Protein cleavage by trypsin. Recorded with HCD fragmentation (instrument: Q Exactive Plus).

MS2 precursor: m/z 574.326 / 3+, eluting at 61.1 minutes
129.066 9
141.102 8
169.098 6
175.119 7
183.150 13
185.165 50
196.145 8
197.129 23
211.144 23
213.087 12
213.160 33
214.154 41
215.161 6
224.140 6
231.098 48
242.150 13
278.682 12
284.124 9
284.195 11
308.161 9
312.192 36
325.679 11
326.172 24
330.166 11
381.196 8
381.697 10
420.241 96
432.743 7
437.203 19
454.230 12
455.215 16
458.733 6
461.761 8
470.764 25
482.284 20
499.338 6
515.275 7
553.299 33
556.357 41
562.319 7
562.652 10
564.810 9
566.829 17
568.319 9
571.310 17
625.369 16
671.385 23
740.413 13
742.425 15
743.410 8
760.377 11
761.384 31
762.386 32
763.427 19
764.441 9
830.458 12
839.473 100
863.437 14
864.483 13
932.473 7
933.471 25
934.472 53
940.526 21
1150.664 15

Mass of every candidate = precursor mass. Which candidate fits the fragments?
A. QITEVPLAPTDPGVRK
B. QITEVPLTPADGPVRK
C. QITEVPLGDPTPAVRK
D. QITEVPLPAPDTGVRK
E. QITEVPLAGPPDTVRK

QITEVPLTPADGPVRK, listed as B.

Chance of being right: 99%
Peak annotations:
141.102  int(PA-28)
169.098  int(PA)
183.150  int(PL-28)
197.129  int(VP)
211.144  int(PL)
213.087  int(TE-18)
214.154  a2
224.140  b2-18
231.098  int(TE)
242.150  b2
278.682  y5^2+
284.124  int(PAD)
312.192  int(PLT)
326.172  b3-17
330.166  int(TEV)
420.241  y8^2+
454.230  b4-18
455.215  b4-17
461.761  y9-18^2+
470.764  y9^2+
499.338  y4
553.299  b5-18
556.357  y5
566.829  y11-18^2+
568.319  precursor-18^3+
571.310  b5
625.369  y12^2+
671.385  y6
740.413  y14^2+
742.425  y7
763.427  b7-18
839.473  y8
864.483  b8-18
940.526  y9
1150.664  y11